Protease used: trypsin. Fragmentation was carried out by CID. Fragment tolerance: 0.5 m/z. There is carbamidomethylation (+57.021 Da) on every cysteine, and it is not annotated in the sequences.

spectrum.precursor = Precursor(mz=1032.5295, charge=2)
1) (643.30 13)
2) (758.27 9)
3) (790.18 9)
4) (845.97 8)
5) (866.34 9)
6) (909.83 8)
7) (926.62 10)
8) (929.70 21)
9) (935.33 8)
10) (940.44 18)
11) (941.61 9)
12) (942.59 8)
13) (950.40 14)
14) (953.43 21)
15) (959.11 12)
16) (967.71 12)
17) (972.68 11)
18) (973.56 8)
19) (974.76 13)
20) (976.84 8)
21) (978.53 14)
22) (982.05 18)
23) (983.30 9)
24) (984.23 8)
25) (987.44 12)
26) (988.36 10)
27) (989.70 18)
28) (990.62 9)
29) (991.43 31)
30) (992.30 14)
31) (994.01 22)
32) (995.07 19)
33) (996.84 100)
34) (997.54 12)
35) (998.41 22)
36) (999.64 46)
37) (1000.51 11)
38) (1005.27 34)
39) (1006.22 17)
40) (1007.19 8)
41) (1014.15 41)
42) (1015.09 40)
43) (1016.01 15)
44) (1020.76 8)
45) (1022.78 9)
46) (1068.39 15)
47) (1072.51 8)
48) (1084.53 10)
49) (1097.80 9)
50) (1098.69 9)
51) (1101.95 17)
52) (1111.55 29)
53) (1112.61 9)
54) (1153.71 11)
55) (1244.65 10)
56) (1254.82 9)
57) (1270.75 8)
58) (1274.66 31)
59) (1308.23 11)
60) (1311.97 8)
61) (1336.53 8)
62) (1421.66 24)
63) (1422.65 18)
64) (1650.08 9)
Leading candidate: AEDVEVFYDPGELLAGLVK, probable, 90%
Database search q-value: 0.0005; Measured neutral mass: 2063.044 Da; Order not fixed by the main ion series: E2-V6, P10-K19
Peak assignments: y18++ at 996.84; y12 at 1274.66; y11 at 1111.55; y13 at 1421.66; b8 at 953.43; y13 13C at 1422.65; b9 at 1068.39; y10-H2O at 978.53; b6 at 643.30; y11 13C at 1112.61; b7 at 790.18; b8-H2O at 935.33